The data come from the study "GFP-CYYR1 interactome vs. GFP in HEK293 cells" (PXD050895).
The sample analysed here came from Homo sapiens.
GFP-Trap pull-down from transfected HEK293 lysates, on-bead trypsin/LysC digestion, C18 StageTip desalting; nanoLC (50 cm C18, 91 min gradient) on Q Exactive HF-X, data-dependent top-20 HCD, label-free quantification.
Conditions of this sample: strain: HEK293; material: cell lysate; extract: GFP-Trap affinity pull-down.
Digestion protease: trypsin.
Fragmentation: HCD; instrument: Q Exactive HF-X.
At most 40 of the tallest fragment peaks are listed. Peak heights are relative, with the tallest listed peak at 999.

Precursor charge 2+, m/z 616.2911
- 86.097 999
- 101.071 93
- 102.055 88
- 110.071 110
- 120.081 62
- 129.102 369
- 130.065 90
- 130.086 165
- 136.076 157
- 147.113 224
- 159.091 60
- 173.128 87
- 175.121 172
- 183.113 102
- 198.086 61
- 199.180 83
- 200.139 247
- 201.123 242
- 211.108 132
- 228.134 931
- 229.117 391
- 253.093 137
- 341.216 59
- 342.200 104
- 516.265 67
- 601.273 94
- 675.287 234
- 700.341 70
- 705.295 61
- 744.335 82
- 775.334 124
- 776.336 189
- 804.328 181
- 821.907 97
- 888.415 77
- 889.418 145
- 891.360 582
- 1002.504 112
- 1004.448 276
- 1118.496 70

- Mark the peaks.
  175.12 [y1 +R]; 675.29 [y6]; 804.33 [y7 +E]; 891.36 [y8 +S]; 1004.45 [y9 +I]; 1118.50 [y10 +N]; 228.13 [b2 +IN]; 341.22 [b3 +I]; 211.11 [b2-NH3]; 200.14 [a2]; 173.13 [internal IS-CO]; 183.11 [internal IS-H2O]; 201.12 [internal IS]; 86.10 [immonium L/I]; 102.06 [immonium E]

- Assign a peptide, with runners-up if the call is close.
  1) INISEGNCPER (0.99)

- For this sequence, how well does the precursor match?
  From the calculated m/z, 616.2904, an error of +1.1 ppm follows.

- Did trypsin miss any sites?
  No site was missed.

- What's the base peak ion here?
  At m/z 86.097 the ion is immonium L/I, which denotes the immonium ion of leucine or isoleucine.